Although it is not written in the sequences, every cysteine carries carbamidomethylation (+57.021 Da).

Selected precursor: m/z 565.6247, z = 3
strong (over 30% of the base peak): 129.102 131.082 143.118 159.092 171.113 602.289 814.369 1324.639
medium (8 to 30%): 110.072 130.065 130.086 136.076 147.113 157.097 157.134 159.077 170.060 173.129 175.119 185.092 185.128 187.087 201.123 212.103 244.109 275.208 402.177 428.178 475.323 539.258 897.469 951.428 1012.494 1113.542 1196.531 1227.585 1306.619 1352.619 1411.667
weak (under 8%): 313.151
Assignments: {"y1 +K": 147.113, "y2 +K": 275.208, "y4 +TV": 475.323, "y8": 897.469, "y9 +D": 1012.494, "y10 +T": 1113.542, "y11 +N": 1227.585, "y12 +P": 1324.639, "y13 +S": 1411.667, "b2 +VA": 171.113, "y1-H2O": 129.102, "y1-NH3": 130.086, "y12-H2O": 1306.619, "a2": 143.118, "internal PNT": 313.151, "internal PNTD": 428.178, "immonium Y": 136.076}
Interpretation: VALSPNTDGSYDTVKK
Certainty: near certain
Modifications: none | Calculated monoisotopic mass: 1693.8523 Da | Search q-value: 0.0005 | Order not fixed by the main ion series: V1-A2, G9-D12, T13-V14

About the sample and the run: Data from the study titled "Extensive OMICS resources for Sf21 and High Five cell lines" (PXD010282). Organisms in this study: Spodoptera frugiperda and Trichoplusia ni. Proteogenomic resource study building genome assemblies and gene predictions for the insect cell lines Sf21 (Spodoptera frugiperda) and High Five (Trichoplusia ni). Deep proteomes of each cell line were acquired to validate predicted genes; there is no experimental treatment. Sample conditions: strain: Sf21; material: cells; extract: tryptic peptides, high pH reversed-phase prefractionated; method: MaxQuant Andromeda peak list, HCD FTMS. The protease here was trypsin. These are deconvoluted peaks, so an ion of higher charge, the precursor included, can appear at its 1+ m/z.